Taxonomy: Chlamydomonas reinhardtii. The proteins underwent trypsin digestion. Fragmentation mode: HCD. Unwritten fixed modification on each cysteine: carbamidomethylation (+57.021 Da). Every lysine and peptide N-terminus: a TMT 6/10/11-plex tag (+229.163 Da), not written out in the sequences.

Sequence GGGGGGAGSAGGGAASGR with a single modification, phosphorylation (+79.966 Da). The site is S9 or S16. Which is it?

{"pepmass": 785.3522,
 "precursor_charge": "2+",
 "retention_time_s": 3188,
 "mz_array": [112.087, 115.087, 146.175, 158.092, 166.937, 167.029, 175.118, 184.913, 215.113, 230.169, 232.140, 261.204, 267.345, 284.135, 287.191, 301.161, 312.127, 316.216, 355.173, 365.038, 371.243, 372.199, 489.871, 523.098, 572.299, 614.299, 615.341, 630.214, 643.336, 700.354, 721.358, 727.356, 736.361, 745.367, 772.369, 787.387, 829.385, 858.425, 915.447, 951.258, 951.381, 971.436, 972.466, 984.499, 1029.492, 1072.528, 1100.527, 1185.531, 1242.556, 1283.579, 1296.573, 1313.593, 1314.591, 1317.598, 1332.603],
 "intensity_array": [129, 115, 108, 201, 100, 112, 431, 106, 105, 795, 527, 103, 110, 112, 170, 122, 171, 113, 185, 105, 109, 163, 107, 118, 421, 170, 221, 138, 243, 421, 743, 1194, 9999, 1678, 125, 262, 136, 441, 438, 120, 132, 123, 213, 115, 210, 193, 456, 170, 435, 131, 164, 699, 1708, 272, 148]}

Answer: S16 (GGGGGGAGSAGGGAAS(+79.97)GR). The ions b10 at 858.425, b11 at 915.447 and b14 at 1100.527 fit S16 and not S9.

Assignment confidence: high, 99%
Assigned peaks: [(736.361, "parent-H3PO4++"), (230.169, "intact tag"), (232.140, "y2"), (1100.527, "b14"), (858.425, "b10"), (915.447, "b11"), (175.118, "y1"), (572.299, "b6"), (700.354, "b8"), (787.387, "b9"), (643.336, "b7"), (615.341, "a7"), (972.466, "b12"), (1029.492, "b13"), (158.092, "y1-NH3"), (1072.528, "a14"), (614.299, "y8-H3PO4"), (1185.531, "y17-H3PO4"), (287.191, "b1"), (372.199, "y4-H3PO4"), (829.385, "y11-H3PO4"), (112.087, "immonium R-NH3"), (772.369, "y10-H3PO4"), (301.161, "y3-H3PO4"), (316.216, "a2"), (215.113, "y2-NH3")]